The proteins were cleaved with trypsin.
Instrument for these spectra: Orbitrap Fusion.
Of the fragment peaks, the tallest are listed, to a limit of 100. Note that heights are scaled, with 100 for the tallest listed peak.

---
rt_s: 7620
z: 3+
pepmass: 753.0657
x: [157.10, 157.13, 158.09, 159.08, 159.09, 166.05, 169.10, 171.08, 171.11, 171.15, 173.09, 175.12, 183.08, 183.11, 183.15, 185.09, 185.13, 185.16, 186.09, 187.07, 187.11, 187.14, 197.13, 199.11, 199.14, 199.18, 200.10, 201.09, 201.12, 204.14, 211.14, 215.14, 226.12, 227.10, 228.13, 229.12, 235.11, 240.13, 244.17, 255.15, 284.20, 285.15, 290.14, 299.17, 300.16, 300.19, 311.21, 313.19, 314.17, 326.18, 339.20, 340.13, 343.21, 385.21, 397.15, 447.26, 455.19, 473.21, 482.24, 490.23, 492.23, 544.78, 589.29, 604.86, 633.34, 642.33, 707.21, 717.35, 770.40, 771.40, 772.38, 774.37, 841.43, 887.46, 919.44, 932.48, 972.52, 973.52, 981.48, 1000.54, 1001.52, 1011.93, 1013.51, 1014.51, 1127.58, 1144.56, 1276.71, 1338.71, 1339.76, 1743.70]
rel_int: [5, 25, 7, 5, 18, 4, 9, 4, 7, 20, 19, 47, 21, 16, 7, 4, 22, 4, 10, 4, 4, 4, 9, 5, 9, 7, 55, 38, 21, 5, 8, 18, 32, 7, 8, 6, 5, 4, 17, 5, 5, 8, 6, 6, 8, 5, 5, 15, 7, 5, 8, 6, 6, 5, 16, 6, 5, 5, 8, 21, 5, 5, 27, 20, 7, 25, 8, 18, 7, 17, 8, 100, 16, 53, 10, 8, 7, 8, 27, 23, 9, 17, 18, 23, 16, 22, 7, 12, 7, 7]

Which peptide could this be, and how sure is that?
VVTSGDGGVFPAGLLIGQVAEDR (very strong)

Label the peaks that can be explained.
ion	m/z
y1	175.12
y2	290.14
y4	490.23
y5	589.29
y6	717.35
y7	774.37
y8	887.46
y9	1000.54
y13	1338.71
b2	199.14
b3	300.19
b9	772.38
b10	919.44
b13	1144.56
y1-NH3	158.09
y4-NH3	473.21
a2	171.15
int PAG	226.12
int GLL	284.20
int GQV	285.15
int IGQ	299.17
int VAE	300.16
int PAGL	339.20

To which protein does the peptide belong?
Cell shape-determining protein MreC (mreC, Q5LWC3, Ruegeria pomeroyi), residues 231 to 253.

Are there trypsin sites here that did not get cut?
None present.

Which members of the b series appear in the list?
b2, b3, b9, b10 and b13.